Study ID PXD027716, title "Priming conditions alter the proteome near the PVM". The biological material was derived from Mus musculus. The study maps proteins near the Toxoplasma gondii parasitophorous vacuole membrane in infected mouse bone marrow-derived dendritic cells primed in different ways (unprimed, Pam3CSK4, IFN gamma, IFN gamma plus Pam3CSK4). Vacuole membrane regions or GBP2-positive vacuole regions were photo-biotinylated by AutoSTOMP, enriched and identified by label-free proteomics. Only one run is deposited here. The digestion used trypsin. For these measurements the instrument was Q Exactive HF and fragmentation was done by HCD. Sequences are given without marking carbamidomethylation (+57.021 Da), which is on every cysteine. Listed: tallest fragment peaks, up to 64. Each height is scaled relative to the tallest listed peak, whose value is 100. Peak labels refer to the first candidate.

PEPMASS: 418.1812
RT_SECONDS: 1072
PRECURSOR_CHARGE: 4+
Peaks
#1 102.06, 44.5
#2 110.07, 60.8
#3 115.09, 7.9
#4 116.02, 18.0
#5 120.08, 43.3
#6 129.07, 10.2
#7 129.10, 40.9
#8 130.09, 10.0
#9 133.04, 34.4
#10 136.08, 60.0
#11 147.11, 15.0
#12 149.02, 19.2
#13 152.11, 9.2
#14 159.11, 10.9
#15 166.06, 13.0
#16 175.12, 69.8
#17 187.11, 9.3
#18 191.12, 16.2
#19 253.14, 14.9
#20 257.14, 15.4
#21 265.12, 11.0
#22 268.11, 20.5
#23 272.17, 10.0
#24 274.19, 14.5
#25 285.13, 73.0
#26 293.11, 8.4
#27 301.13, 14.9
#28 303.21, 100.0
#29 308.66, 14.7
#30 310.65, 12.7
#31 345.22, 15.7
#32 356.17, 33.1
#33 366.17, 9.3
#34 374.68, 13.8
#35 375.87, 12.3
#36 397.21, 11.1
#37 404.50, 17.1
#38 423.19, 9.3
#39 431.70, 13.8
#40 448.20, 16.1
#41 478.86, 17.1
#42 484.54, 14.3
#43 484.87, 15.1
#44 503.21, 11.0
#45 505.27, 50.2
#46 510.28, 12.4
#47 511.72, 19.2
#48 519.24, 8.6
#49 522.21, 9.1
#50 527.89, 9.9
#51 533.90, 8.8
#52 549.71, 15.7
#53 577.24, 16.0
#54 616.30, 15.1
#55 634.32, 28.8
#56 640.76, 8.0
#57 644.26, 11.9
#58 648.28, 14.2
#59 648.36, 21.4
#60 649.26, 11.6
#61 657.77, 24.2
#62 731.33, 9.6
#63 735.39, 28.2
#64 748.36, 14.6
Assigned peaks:
m/z 175.12: y1+ +R
m/z 303.21: y2+ +K
m/z 152.11: y2++
m/z 505.27: y4+ +SD
m/z 253.14: y4++
m/z 634.32: y5+ +E
m/z 748.36: y6+ +N
m/z 374.68: y6++
m/z 431.70: y7++ +N
m/z 511.72: y8++ +C
m/z 657.77: y10++ +YE
m/z 484.54: y11+++ +H
m/z 356.17: b3+ +AFH
m/z 519.24: b4+ +Y
m/z 648.28: b5+ +E
m/z 616.30: y5-H2O+
m/z 308.66: y5-H2O++
m/z 731.33: y6-NH3+
m/z 366.17: y6-NH3++
m/z 423.19: y7-NH3++
m/z 503.21: y8-NH3++
m/z 649.26: y10-NH3++
m/z 191.12: a2+
m/z 257.14: internal-FH-CO
m/z 265.12: internal-YE-CO
m/z 285.13: internal-FH
m/z 293.11: internal-YE
m/z 301.13: internal-HY
m/z 448.20: internal-FHY
m/z 577.24: internal-FHYE
m/z 102.06: immonium E
m/z 110.07: immonium H
m/z 120.08: immonium F
m/z 133.04: immonium C(cam)
m/z 136.08: immonium Y
m/z 484.87: y11+++ 13C
Best match: AFHYECNNESDKR
Probability correct: 99%
Elemental formula: C69H100N22O25S | Theoretical neutral mass: 1668.6951 Da | Precursor mass error: +0.4 ppm | Explained intensity: 70% | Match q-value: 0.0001 | Protein: Rho GTPase-activating protein 45 (Arhgap45, Q3TBD2) | Organism: Mus musculus | Observed mass: 1668.696 Da